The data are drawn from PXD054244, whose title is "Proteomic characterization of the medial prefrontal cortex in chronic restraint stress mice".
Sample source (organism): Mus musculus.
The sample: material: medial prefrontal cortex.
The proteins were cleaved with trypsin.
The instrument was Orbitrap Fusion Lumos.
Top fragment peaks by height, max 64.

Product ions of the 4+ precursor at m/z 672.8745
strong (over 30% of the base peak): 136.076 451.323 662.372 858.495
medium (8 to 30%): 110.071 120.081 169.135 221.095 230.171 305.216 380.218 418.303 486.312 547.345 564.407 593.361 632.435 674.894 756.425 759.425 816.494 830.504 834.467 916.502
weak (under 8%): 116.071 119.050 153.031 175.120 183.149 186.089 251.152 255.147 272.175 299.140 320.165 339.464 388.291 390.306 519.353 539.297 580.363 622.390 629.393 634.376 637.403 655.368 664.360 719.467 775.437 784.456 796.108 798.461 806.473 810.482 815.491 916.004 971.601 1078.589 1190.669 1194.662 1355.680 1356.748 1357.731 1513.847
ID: [TMTpro]-IEDPVYGVYYVDHINRK[TMTpro], probability 99%
Mods: a TMTpro tag on the N-terminus and a TMTpro tag on K17; Elemental formula: C112[13C]14H192N26[15N]4O34; Precursor mass error: +4.5 ppm; Explained intensity: 64%; Source protein: Membrane-associated guanylate kinase, WW and PDZ domain-containing protein 1 (Magi1, Q6RHR9); Protein positions: 368-384; Measured neutral mass: 2687.469 Da; Order not fixed by the main ion series: V11-D12, H13-R16
Labelled peaks: Imm-H 110.07 | Imm-Y 136.08 | YG internal 221.10 | HI internal 251.15 | whole tag 305.22 | VYG internal 320.17 | a1 390.31 | b1 418.30 | y1 451.32 | y5^2 486.31 | a2 519.35 | b2 547.35 | y7^2 593.36 | a3 634.38 | b3 662.37 | y8^2 674.89 | y9^2 756.43 | b4 759.43 | a5 830.50 | y11^2 834.47 | b5 858.50 | y12^2 916.00 | y5 971.60 | b7 1078.59